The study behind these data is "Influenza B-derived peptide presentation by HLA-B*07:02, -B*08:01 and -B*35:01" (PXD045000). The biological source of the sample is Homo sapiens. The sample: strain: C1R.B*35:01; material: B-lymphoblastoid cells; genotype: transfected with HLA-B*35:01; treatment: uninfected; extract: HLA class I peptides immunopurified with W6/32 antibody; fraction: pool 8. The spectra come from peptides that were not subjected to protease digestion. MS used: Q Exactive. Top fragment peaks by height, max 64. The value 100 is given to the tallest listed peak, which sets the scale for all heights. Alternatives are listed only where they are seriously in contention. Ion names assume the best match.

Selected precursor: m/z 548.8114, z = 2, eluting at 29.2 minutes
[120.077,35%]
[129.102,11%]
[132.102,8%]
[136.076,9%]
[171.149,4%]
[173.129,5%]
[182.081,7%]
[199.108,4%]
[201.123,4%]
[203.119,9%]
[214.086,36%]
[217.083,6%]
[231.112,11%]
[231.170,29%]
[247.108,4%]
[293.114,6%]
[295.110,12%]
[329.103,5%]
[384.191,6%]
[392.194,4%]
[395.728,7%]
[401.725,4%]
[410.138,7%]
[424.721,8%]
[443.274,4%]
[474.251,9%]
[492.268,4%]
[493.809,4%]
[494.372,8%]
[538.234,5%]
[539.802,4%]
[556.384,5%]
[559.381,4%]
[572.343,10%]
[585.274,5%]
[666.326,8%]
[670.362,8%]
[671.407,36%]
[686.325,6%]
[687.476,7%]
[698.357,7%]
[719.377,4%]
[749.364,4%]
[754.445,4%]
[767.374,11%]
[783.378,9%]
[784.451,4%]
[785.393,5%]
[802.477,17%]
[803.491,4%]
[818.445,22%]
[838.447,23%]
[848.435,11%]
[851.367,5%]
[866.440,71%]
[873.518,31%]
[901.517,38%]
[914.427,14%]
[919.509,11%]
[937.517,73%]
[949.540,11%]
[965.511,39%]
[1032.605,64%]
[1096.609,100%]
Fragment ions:
* 132.102 = y1
* 231.112 = b2-CH4SO
* 231.170 = y2
* 295.110 = b2
* 384.191 = b6++
* 410.138 = b3
* 424.721 = b7-H2O++
* 474.251 = b8-H2O++
* 538.234 = b4
* 539.802 = precursor-H2O++
* 559.381 = y5
* 666.326 = b5
* 687.476 = y6
* 749.364 = b6-H2O
* 767.374 = b6
* 838.447 = a7
* 848.435 = b7-H2O
* 866.440 = b7
* 901.517 = b8-CH4SO
* 937.517 = a8
* 949.540 = y8
* 965.511 = b8
* 1096.609 = precursor
Match: FM(ox)DKKTVVL (firm, 99%)
Elemental formula: C50H85N11O14S; Share of listed intensity explained: 52%; Protein: Leucine-rich repeat-containing protein 14 (LRRC14, Q15048); Observed mass: 1095.608 Da
Probable second peptide in the scan: DANRQISEY/2 at m/z 548.26, with y1 182.081, b5 585.274, b6 698.357, b7 785.393, b8 914.427